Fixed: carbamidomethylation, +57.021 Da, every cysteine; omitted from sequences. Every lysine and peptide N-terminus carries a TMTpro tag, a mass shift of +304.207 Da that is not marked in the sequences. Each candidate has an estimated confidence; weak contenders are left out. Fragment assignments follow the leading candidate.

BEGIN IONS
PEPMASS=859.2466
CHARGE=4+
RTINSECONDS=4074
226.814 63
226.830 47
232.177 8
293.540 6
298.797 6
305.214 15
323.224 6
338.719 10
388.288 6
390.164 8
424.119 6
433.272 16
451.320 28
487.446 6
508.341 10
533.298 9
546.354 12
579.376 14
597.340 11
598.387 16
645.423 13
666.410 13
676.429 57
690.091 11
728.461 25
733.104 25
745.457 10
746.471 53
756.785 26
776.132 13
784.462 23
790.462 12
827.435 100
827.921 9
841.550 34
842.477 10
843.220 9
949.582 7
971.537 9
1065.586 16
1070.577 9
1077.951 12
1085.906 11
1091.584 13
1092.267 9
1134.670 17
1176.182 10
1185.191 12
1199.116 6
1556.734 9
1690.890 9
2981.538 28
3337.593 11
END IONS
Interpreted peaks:
m/z 451.320: y1
m/z 508.341: y2
m/z 579.376: y3
m/z 676.429: y4
m/z 338.719: y4++
m/z 1065.586: y7
m/z 533.298: y7++
m/z 949.582: b9++
m/z 666.410: b10+++
m/z 690.091: b11+++
m/z 733.104: b12+++
m/z 1134.670: b13++
m/z 756.785: b13+++
m/z 1185.191: b14++
m/z 790.462: b14+++
m/z 1176.182: b14-H2O++
m/z 390.164: internal PYE
m/z 305.214: whole tag
Ranking: {"KTAQELDKAVAEATPYEPAGK": "99%"}
Formula: C129[13C]28H257N29[15N]8O46; Explained intensity: 32%; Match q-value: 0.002; Residues the ladder does not order: K1-A9, P15-E17

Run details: Digestion: trypsin. MS used: Orbitrap Fusion Lumos.